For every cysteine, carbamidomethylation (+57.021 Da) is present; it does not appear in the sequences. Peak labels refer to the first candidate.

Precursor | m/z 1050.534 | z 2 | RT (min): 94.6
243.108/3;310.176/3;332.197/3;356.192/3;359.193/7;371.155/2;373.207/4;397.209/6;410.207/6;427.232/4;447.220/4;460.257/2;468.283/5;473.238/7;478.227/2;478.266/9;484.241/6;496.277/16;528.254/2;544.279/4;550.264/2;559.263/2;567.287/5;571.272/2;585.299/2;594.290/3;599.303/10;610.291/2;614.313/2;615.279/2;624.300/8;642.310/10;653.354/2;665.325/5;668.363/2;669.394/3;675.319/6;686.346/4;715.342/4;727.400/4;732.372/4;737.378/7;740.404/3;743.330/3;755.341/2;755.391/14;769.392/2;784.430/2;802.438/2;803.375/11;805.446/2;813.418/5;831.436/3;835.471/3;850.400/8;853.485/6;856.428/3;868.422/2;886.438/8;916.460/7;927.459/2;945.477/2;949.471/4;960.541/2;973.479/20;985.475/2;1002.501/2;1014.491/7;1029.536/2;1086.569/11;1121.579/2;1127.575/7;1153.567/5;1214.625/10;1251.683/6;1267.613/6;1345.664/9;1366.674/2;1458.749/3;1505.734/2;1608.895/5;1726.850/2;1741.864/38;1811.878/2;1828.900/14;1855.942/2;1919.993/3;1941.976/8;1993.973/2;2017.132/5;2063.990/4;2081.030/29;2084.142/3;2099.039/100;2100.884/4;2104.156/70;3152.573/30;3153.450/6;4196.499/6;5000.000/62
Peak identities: 1741.86 -> y15, 973.48 -> y8, 755.39 -> b8, 1828.90 -> y16, 1086.57 -> y9, 803.38 -> y6, 642.31 -> b7, 1214.63 -> y10, 599.30 -> y10-NH3^2, 1345.66 -> y11, 886.44 -> b9, 1941.98 -> y17, 624.30 -> b7-H2O, 359.19 -> b4, 1127.58 -> b11, 737.38 -> b8-H2O, 473.24 -> y3, 1014.49 -> b10, 916.46 -> y7, 397.21 -> internal PDAI, 675.32 -> y5, 727.40 -> a8, 544.28 -> y4, 1458.75 -> y12, 310.18 -> y2, 571.27 -> b6, 1811.88 -> y16-NH3, 614.31 -> a7, 868.42 -> b9-H2O, 371.16 -> internal SPDA
Sequence: SALSPDAIMQLGIQMAYYK (about even); or SALSPDAIMQIGIQMAYYK (about even)
These differ only by I and L, which have the same mass.
Neutral mass: 2099.053 Da
Likely co-fragmented peptide: QNLASAFVNGFVNAAFGQDK/2 at m/z 1049.53, with 243.11 -> b2, 356.19 -> b3, 427.23 -> b4, 447.22 -> y4, 585.30 -> b6, 594.29 -> y5, 665.33 -> y6, 732.37 -> b7, 831.44 -> b8, 850.40 -> y8, 945.48 -> b9, 949.47 -> y9, 1002.50 -> b10, 1153.57 -> y11, 1267.61 -> y12, 1366.67 -> y13, 1855.94 -> y18

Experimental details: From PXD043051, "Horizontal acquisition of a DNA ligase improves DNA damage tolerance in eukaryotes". The sample was sourced from Adineta vaga. Conditions of this sample: material: whole animal soluble protein extract. The peptides come from proteins digested with trypsin. Instrument | timsTOF Pro.